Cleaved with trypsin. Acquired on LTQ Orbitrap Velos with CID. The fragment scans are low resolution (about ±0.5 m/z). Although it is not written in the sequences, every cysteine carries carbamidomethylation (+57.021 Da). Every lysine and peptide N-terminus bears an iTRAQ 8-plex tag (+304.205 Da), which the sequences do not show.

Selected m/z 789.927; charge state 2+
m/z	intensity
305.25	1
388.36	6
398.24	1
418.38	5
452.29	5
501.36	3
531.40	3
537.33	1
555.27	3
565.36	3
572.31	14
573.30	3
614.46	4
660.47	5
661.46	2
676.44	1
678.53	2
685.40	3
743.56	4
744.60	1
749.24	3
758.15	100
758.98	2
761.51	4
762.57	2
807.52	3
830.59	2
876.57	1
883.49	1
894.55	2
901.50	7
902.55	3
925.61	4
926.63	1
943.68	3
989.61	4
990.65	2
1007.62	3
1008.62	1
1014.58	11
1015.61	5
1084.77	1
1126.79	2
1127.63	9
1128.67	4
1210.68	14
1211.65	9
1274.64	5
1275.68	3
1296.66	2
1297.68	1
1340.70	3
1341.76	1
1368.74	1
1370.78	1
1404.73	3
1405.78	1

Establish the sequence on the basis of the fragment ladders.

Precursor neutral mass is 1577.839 Da (m/z 789.927, charge state 2+).

y series from the C-terminal end, starting value H2O + H+ (19.018):
y ion 572.31: +553.29 = a gap, not read here
y ion 685.40: +113.09 = L/I
y ion 901.50: +216.10 = a gap consistent with D + T, or E + S
y ion 1014.58: +113.08 = L/I
y ion 1127.63: +113.05 = L/I
Beyond the last y ion, up to the whole peptide (MH+): 451.22 = maybe F, or M(+15.99), after taking off the terminal +304.21

Reading from the N-terminal end, the b series starts at a proton (1.007):
b1 452.29: +451.28 = maybe F, or M(+15.99), after taking off the terminal +304.21
b2 565.36: +113.07 = L/I
b3 678.53: +113.17 = L/I
b4 807.52: +128.99 = E
b5 894.55: +87.03 = S
b6 1007.62: +113.07 = L/I
b ion 1404.73: +397.11 = a gap, not read here
Delta (MH+ - H2O - last b): 156.11 = R

From these steps alone: <gap 451.28>LLESL<gap 397.11>R. Each L may be isoleucine.

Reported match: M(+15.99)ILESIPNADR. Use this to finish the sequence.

Gap 451.28 -> (+304.21)-M(+15.99) (451.241)
Gap 397.11 -> PNAD (397.160)
Calculated mass 1577.839 Da; observed 1577.839 Da.

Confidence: 0.99
Fragment annotation: {"y5": 572.31, "y6": 685.40, "y8": 901.50, "y9": 1014.58, "y10": 1127.63, "b1": 452.29, "b2": 565.36, "b3": 678.53, "b4": 807.52, "b5": 894.55, "b6": 1007.62, "b10": 1404.73, "y5-NH3": 555.27, "y8-H2O": 883.49, "b3-H2O": 660.47, "b5-H2O": 876.57, "b6-H2O": 989.61, "y5 13C": 573.30, "b3-H2O 13C": 661.46, "y8 13C": 902.55, "b6-H2O 13C": 990.65, "b6 13C": 1008.62, "y9 13C": 1015.61, "y10 13C": 1128.67, "b10 13C": 1405.78}